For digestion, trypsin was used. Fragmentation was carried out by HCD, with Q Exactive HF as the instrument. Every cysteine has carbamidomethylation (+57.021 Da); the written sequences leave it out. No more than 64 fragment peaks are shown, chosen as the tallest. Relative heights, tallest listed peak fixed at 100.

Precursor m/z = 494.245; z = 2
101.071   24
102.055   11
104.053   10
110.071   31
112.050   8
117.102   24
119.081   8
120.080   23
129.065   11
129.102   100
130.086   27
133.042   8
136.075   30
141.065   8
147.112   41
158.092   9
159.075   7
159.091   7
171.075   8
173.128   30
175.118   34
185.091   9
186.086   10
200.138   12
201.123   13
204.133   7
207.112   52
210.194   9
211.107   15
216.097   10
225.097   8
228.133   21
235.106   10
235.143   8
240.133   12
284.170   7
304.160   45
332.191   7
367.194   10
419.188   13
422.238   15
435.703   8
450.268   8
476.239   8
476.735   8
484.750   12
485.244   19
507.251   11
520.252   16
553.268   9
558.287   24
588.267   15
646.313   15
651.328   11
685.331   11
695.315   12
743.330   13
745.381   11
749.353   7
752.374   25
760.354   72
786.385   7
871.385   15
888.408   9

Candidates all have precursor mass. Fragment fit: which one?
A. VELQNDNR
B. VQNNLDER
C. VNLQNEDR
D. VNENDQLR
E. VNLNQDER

Option B.

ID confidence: firm
Peak assignments: Imm-Q at 101.071, Imm-E at 102.055, y1-NH3 at 158.092, y1 at 175.118, a2 at 200.138, b2-NH3 at 211.107, b2 at 228.133, y2 at 304.160, y3 at 419.188, y7-H2O++ at 435.703, p-H2O++ at 485.244, y5 at 646.313, y6-NH3 at 743.330, y6 at 760.354, y7-NH3 at 871.385, y7 at 888.408